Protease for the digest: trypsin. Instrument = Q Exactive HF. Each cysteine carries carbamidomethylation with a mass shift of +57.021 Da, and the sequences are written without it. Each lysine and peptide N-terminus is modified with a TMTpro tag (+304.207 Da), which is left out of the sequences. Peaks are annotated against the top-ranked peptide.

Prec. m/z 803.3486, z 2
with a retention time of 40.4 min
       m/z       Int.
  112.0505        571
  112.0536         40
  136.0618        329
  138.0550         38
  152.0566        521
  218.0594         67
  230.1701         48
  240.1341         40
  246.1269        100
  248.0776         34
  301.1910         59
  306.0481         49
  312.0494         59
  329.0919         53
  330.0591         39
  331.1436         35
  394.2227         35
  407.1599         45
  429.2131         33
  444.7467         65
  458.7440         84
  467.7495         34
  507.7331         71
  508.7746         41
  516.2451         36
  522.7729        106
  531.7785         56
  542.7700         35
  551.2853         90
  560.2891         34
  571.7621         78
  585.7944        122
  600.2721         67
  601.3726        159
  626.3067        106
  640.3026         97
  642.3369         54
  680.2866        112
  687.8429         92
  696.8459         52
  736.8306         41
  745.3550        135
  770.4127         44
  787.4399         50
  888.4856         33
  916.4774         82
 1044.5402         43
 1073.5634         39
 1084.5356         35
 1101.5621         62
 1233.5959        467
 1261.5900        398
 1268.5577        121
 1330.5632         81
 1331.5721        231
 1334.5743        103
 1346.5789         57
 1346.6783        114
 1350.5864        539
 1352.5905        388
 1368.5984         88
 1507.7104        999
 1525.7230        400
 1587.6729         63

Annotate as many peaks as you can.
- b5-H3PO4++, 394.2227
- y3, 407.1599
- b6-H3PO4++, 458.7440
- b6++, 507.7331
- b7-H3PO4++, 522.7729
- b8-H3PO4++, 551.2853
- b7++, 571.7621
- b8++, 600.2721
- b3-H3PO4, 601.3726
- b9++, 680.2866
- b10-H3PO4++, 687.8429
- b10++, 736.8306
- b5-H3PO4, 787.4399
- b6-H3PO4, 916.4774
- b7-H3PO4, 1044.5402
- b8-H3PO4, 1101.5621
- b9-H3PO4, 1261.5900

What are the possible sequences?
RAS(+79.97)GEEQGCLD
Confidence in the match: 99%

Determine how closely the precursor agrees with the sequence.
We calculate m/z 803.3486, so the error is 0.0 ppm.

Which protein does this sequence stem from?
Purine-rich element-binding protein gamma (Purg, A6IVT5), residues 341 to 351.